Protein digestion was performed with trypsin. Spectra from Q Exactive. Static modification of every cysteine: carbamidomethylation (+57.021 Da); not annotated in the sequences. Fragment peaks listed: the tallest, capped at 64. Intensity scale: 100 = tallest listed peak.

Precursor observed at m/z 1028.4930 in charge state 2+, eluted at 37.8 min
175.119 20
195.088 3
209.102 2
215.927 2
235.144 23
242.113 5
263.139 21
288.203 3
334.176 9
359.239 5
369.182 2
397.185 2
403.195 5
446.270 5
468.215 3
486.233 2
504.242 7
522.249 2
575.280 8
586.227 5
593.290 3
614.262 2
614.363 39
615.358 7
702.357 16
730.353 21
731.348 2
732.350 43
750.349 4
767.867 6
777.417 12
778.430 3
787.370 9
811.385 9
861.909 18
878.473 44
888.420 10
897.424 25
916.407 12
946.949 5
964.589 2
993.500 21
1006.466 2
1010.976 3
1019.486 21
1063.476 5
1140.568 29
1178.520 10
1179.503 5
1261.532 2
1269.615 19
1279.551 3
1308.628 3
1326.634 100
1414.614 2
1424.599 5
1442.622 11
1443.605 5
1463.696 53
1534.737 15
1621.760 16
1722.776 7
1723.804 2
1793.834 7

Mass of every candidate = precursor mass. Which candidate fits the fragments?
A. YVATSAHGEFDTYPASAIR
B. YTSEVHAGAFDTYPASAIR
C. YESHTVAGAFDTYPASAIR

A

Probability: 99%
Annotated peaks: 1326.63 y(12), 1463.70 y(13), 878.47 y(8), 732.35 y(13)^2+, 614.36 y(6), 1140.57 y(10), 897.42 y(17)^2+, 235.14 a(2), 730.35 b(7), 1019.49 precursor-H2O^2+, 263.14 b(2), 993.50 y(9), 175.12 y(1), 1269.62 y(11), 861.91 y(16)^2+, 702.36 a(7), 1621.76 y(15), 1534.74 y(14), 777.42 y(7), 916.41 b(9), 1442.62 b(13), 1178.52 b(11), 888.42 y(17)-H2O^2+, 334.18 b(3), 787.37 b(8), 811.39 y(15)^2+, 575.28 b(6)-H2O, 1793.83 y(17), 504.24 b(5)-H2O, 767.87 y(14)^2+, 1424.60 b(13)-H2O, 1063.48 b(10), 946.95 y(18)^2+, 446.27 y(4), 359.24 y(3), 1279.55 b(12), 1308.63 y(12)-H2O, 288.20 y(2), 195.09 internal HG, 593.29 b(6), 522.25 b(5), 397.19 internal TSAH, 1261.53 b(12)-H2O, 209.10 internal AH